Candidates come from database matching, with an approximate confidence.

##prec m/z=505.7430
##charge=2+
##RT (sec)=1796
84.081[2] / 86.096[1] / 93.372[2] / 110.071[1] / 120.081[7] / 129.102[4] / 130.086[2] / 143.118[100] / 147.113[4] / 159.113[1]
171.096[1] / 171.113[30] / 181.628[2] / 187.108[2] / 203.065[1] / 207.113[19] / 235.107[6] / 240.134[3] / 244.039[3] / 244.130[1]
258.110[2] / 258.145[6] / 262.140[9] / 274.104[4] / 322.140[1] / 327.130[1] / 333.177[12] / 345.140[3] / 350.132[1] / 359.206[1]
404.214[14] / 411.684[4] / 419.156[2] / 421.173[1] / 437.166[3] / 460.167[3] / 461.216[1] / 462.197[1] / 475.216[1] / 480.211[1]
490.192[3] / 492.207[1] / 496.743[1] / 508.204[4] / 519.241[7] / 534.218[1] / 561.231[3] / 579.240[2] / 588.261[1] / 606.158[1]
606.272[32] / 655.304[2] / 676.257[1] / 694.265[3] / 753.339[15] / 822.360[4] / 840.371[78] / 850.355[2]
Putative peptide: AVSFSDAADK (firm, 99%)
Mods: none
Elemental formula: C43H67N11O17
Calculated monoisotopic mass: 1009.4716 Da
Explained intensity: 90%
Matched peaks: immonium K-NH3 (84.081), immonium F (120.081), y1-H2O (129.102), y1-NH3 (130.086), a2 (143.118), y1 (147.113), internal-VS-CO (159.113), b2 (171.113), internal-VS (187.108), internal-SD (203.065), internal-SF-CO (207.113), internal-SF (235.107), b3-H2O (240.134), y2-H2O (244.130), internal-DAA (258.110), b3 (258.145), y2 (262.140), internal-SDA (274.104), internal-SFS (322.140), y3 (333.177), internal-SDAA (345.140), internal-FSD (350.132), y4 (404.214), y8-H2O²⁺ (411.684), internal-FSDA (421.173), internal-SFSD (437.166), y9-H2O²⁺ (461.216), parent-H2O²⁺ (496.743), y5 (519.241), y6-H2O (588.261), y6 (606.272), y7 (753.339), y8-H2O (822.360), y8 (840.371)

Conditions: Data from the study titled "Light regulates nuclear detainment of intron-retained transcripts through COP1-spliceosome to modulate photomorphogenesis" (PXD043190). Biological source: Arabidopsis thaliana. Experimental condition: genotype: DCS3 overexpression (HA tag); treatment: immunoprecipitation bait DCS3 (HA tag). Enzyme used for proteolysis: trypsin. MS2 spectra: HCD, acquired on Orbitrap Fusion.